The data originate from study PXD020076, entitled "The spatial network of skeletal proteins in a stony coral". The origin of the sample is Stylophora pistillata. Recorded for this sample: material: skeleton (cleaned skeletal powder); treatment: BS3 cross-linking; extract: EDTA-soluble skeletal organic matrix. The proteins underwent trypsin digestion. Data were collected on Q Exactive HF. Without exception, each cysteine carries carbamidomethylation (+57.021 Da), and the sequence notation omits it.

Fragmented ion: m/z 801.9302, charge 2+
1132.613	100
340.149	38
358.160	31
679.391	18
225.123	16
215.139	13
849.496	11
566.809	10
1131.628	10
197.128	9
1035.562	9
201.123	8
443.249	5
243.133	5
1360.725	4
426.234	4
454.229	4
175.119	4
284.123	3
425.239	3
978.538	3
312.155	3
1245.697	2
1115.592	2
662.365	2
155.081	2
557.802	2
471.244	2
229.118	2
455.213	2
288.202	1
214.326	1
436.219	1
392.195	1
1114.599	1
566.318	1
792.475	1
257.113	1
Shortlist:
- EIDIPGQ[+0.9840]GLPFFLR (almost certain)
Formula: C76H115N17O21 | Monoisotopic mass: 1601.8453 Da | Cleavages seen: 10 of 13 | Protein: Mucin-4 (MUC4, A0A2B4RR96) | Location: 2139-2152 | Species: Stylophora pistillata | Precursor neutral mass: 1601.846 Da | Residues the ladder does not order: E1-I2, P10-F12
Fragment assignments: 155.081 (int PG); 175.119 (y1); 201.123 (int ID-CO); 215.139 (a2); 225.123 (b2-H2O); 229.118 (int ID); 243.133 (b2); 284.123 (int PGQ[+0.9840]); 288.202 (y2); 340.149 (b3-H2O); 358.160 (b3); 392.195 (int PFF); 443.249 (a4); 454.229 (int PGQ[+0.9840]GL); 471.244 (b4); 566.809 (y10^2); 662.365 (y5-NH3); 679.391 (y5); 792.475 (y6); 849.496 (y7); 978.538 (y8); 1035.562 (y9); 1115.592 (y10-NH3); 1132.613 (y10); 1245.697 (y11); 1360.725 (y12)